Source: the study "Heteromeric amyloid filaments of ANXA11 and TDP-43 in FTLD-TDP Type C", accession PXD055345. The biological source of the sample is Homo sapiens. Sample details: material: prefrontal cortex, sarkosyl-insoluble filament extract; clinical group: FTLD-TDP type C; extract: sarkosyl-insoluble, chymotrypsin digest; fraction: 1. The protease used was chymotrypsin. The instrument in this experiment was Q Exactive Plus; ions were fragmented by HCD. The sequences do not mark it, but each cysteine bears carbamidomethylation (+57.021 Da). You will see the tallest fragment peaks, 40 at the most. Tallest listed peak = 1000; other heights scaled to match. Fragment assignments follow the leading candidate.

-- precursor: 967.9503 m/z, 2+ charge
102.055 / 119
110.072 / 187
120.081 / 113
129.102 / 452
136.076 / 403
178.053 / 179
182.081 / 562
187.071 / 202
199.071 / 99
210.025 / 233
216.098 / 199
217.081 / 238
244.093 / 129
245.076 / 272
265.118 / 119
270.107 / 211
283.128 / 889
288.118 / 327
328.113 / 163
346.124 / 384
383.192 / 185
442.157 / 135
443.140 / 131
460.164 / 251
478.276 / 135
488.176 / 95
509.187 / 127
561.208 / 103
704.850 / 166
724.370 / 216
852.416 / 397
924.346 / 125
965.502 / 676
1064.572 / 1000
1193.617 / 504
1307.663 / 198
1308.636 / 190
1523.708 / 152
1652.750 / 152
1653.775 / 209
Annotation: {"y1 +Y": 182.081, "y2 +T": 283.128, "b2 +N[+0.9840]A": 187.071, "b3 +T": 288.118, "b7": 724.370, "b8 +Q": 852.416, "b9 +L": 965.502, "b10 +V": 1064.572, "b11 +E": 1193.617, "b12 +N": 1307.663, "b13^2+ +T": 704.850, "b14 +D": 1523.708, "b15 +E": 1652.750, "y2-18": 265.118, "y4-18": 509.187, "b3-18": 270.107, "b4-18": 383.192, "internal-TD-18": 199.071, "internal-NT": 216.098, "internal-TD": 217.081, "internal-EN": 244.093, "internal-DE": 245.076, "internal-TDE-18": 328.113, "internal-TDE": 346.124, "internal-ENTD": 460.164, "internal-VHQL": 478.276, "Imm-E": 102.055, "Imm-H": 110.072, "Imm-Y": 136.076}
Top candidate: N[+0.9840]ATLSVHQLVENTDETY (0.98)
PTMs: deamidation on N1 | Calculated mass: 1933.8905 Da | Share of listed intensity explained: 81% | Observed mass: 1933.886 Da | Order taken from the database: N1-A2, L4-H7